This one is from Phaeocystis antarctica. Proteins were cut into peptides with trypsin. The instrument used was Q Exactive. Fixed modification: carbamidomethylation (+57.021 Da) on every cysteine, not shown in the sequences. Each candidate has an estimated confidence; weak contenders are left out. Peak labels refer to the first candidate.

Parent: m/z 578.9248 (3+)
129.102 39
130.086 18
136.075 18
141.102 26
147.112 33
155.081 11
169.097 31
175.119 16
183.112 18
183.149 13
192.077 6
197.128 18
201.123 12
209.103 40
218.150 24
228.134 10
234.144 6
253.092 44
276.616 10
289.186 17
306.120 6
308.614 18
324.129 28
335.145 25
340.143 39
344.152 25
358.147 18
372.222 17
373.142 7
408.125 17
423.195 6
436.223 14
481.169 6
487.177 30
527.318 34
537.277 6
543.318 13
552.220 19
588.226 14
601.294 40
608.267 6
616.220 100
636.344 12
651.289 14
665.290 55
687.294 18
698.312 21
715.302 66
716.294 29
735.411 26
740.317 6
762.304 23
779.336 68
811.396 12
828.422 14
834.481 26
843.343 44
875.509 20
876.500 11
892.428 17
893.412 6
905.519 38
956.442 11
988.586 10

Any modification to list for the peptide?
Yes. To be listed: oxidation on M4 and oxidation on M13.

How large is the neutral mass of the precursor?
That works out to 1733.753 Da: (m/z − 1.00728) × 3.

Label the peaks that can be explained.
- y1-H2O, 129.102
- y1-NH3, 130.086
- y1, 147.112
- y2-NH3, 201.123
- b2, 209.103
- y2, 218.150
- internal VQ, 228.134
- y3, 289.186
- b5²⁺, 308.614
- b3, 340.143
- b6²⁺, 358.147
- y4-CH4SO, 372.222
- internal MM[Oxidation]E, 408.125
- y4, 436.223
- b4, 487.177
- b5-CH4SO, 552.220
- a5, 588.226
- y7-CH4SO, 601.294
- y6, 608.267
- b5, 616.220
- b6-CH4SO, 651.289
- y7, 665.290
- y13²⁺, 698.312
- y8-NH3, 762.304
- y8, 779.336
- y9-CH4SO, 828.422
- b7, 843.343
- b8-CH4SO, 892.428

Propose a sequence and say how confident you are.
AHMM[Oxidation]EVQINGGDM[Oxidation]AAK, fairly high, 95%